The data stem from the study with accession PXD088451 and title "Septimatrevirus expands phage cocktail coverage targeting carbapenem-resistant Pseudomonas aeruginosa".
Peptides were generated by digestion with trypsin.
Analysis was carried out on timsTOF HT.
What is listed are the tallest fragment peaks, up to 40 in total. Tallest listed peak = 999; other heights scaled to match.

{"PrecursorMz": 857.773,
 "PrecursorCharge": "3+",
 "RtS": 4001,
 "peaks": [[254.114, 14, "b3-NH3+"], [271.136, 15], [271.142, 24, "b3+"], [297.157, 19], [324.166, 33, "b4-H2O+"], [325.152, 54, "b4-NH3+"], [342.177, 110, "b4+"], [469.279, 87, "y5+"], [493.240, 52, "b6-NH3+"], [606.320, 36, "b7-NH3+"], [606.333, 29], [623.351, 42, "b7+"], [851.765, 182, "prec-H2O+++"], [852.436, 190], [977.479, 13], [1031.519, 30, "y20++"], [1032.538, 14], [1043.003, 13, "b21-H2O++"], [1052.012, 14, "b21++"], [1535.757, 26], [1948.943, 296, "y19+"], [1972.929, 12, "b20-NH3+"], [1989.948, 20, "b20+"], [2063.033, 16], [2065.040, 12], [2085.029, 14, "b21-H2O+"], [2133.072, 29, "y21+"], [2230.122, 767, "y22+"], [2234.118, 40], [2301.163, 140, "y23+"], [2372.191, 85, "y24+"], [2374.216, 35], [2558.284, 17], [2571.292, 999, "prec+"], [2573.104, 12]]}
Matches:
  QAAAPALPADSC(+57.02)TGHELEVALPPAGK 0.90
Chemical formula: C111H179N31O37S
Share of listed intensity explained: 87%
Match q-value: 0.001
Precursor neutral mass: 2570.297 Da